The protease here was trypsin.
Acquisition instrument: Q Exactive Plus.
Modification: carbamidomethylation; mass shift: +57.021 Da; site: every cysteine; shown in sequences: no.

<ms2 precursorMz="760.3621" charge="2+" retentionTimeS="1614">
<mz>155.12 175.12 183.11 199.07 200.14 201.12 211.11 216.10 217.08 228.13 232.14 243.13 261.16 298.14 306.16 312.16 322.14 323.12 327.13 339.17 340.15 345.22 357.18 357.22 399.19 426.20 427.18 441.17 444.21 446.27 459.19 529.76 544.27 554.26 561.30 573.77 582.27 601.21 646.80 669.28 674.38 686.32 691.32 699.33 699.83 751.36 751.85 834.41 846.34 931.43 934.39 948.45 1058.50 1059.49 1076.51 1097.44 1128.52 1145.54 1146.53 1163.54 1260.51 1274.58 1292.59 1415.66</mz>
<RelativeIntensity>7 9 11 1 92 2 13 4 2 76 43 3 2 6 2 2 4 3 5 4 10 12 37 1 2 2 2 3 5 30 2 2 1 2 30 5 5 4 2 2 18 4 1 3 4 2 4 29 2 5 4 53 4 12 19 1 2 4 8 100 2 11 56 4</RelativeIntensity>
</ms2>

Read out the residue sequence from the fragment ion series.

The 2+ precursor at m/z 760.3621 corresponds to a neutral mass of 1518.710 Da.

y series (read from the C-terminus; start 19.018, water plus a proton):
y1 175.12: +156.10 = R
y2 232.14: +57.02 = G
y3 345.22: +113.08 = L/I
y4 446.27: +101.05 = T
y5 561.30: +115.03 = D
y6 674.38: +113.08 = L/I
y7 834.41: +160.03 = C(+57.02)
y8 948.45: +114.04 = N
y9 1076.51: +128.06 = Q
y10 1163.54: +87.03 = S
y11 1292.59: +129.05 = E
Interval from the last y ion to the full peptide (MH+): 227.13 = tentatively A + R, or L/I + N, or Q + V, order unknown

b ions, from the N-terminus, starting at a proton (1.007):
b2 228.13: +227.12 = tentatively A + R, or L/I + N, or Q + V, order unknown
b3 357.18: +129.05 = E
b4 444.21: +87.03 = S
b(n) 846.34: +402.13 = a gap of unknown composition

Sequence with mass gaps: [227.12 Da]ESQNCLDTLGR. L is written for L/I.

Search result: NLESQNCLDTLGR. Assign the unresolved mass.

227.12: NL, 227.127 by calculation
Its calculated mass is 1518.710 Da, and the precursor gives 1518.710.

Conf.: 0.99
Peak identities: 175.12 is y1+, 199.07 is ES-H2O internal, 200.14 is a2+, 211.11 is b2-NH3+, 216.10 is SQ internal, 217.08 is ES internal, 228.13 is b2+, 232.14 is y2+, 243.13 is LE internal, 339.17 is b3-H2O+, 340.15 is b3-NH3+, 345.22 is y3+, 357.18 is b3+, 426.20 is b4-H2O+, 427.18 is b4-NH3+, 444.21 is b4+, 446.27 is y4+, 459.19 is ESQN internal, 544.27 is y5-NH3+, 554.26 is b5-H2O+, 561.30 is y5+, 573.77 is y10-NH3++, 582.27 is y10++, 646.80 is y11++, 669.28 is b6-NH3+, 674.38 is y6+, 751.36 is p-H2O++, 751.85 is p-NH3++, 834.41 is y7+, 846.34 is b7+, 931.43 is y8-NH3+, 948.45 is y8+, 1058.50 is y9-H2O+, 1059.49 is y9-NH3+, 1076.51 is y9+, 1145.54 is y10-H2O+, 1146.53 is y10-NH3+, 1163.54 is y10+, 1274.58 is y11-H2O+, 1292.59 is y11+